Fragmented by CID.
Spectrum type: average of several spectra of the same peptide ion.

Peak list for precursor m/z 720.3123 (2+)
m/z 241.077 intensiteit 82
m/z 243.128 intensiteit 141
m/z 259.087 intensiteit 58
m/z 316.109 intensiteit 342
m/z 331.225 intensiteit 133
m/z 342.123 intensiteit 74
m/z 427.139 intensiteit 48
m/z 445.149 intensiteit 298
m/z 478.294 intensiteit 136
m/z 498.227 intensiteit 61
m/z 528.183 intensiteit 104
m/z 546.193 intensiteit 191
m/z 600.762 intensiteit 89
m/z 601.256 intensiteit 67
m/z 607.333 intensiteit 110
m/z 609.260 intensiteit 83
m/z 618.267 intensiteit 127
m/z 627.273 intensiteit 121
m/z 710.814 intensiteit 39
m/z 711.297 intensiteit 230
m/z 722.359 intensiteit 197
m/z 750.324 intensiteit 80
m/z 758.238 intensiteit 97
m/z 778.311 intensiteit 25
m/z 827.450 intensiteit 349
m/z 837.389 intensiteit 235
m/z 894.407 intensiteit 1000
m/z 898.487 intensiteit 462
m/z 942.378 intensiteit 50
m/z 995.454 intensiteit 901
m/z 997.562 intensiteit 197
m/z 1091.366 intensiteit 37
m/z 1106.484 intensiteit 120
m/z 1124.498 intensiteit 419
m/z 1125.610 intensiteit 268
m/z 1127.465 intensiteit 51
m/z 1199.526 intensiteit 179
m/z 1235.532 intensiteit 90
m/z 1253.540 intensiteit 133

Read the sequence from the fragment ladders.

Precursor (2+) at m/z 720.3123: neutral mass 1438.610 Da.

y-ion series, C-terminus onward, starting at 19.018 (water plus a proton):
y 331.225: +312.207 = possibly R + R
y 478.294: +147.069 = F
y 607.333: +129.039 = E
y 722.359: +115.026 = D
y 837.389: +115.030 = D
y 894.407: +57.018 = G
y 995.454: +101.047 = T
y 1124.498: +129.044 = E
y 1253.540: +129.042 = E
The last y ion falls 186.08 short of MH+, which corresponds to perhaps W, or A + D, or E + G (order unknown)

Series: b; read from: N-terminus; start: a proton (1.007):
b 316.109: +315.102 = a gap, left open
b 445.149: +129.040 = E
b 546.193: +101.044 = T

Together the steps give {186.08}EETGDDEF{312.207}, with each open stretch written as its mass.

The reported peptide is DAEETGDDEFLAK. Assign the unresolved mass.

The gap of 186.08 is DA, calculated 186.064.
The gap of 312.207 is LAK, calculated 312.216.
Total: 1438.610 Da calculated, 1438.610 Da from the precursor.

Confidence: 99%
Fragment ions: [(241.077, "EE-18 internal"), (259.087, "EE internal"), (316.109, "b3"), (331.225, "y3"), (427.139, "b4-18"), (445.149, "b4"), (478.294, "y4"), (498.227, "y9^2+"), (528.183, "b5-18"), (546.193, "b5"), (607.333, "y5"), (618.267, "y11-18^2+"), (627.273, "y11^2+"), (711.297, "precursor-18^2+"), (722.359, "y6"), (837.389, "y7"), (894.407, "y8"), (995.454, "y9"), (1091.366, "b10-18"), (1106.484, "y10-18"), (1124.498, "y10"), (1235.532, "y11-18"), (1253.540, "y11")]